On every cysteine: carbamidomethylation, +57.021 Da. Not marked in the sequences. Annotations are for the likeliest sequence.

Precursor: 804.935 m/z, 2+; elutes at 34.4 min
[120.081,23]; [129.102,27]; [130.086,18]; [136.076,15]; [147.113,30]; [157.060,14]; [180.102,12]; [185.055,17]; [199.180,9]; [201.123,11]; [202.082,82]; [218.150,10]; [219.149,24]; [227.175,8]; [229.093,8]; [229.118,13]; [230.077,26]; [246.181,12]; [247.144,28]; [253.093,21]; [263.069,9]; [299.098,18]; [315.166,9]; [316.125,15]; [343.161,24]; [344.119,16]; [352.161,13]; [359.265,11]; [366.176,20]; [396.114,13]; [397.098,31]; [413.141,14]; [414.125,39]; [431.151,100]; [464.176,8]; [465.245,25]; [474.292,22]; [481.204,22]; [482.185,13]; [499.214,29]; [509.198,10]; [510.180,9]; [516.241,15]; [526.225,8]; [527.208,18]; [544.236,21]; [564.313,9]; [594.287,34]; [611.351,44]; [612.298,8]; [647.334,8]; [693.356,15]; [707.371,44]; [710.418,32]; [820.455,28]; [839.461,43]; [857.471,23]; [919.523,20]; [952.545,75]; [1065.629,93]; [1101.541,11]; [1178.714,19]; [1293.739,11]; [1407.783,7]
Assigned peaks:
y_1 147.11
y_2 246.18
y_3 359.27
y_4 474.29
y_5 611.35
y_6 710.42
y_7 839.46
y_8 952.55
y_9 1065.63
y_10 1178.71
y_11 1293.74
y_12 1407.78
b_2 202.08
b_3 316.13
b_4 431.15
b_5 544.24
y_1-H2O 129.10
y_1-NH3 130.09
b_2-NH3 185.06
b_3-NH3 299.10
b_4-H2O 413.14
b_4-NH3 414.13
b_5-H2O 526.23
b_5-NH3 527.21
a_5 516.24
internal IL-CO 199.18
internal DI-CO 201.12
internal IL 227.18
internal NN 229.09
internal DI 229.12
internal ND 230.08
internal HD 253.09
internal NDI 343.16
internal NND 344.12
internal VHD 352.16
internal EVH 366.18
internal VHDL 465.25
internal EVHD 481.20
Best hit: SNNDILLEVHDLVK (confidence 99%)
Molecular formula: C70H117N19O24 | Share of listed intensity explained: 69% | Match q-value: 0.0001 | Organism: Coprothermobacter proteolyticus | Precursor neutral mass: 1607.855 Da | Residues whose order the peaks leave open: S1-N2

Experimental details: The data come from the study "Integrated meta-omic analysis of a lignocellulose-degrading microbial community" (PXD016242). Sample conditions: organism: SEM1b microbial consortium (Ruminiclostridium thermocellum, Coprothermobacter proteolyticus, Methanothermobacter thermautotrophicus and others); material: cells from culture; medium: spruce cellulose medium; time: 13 h. Protease for the digest: trypsin. Fragmentation by HCD; spectra measured on Q Exactive.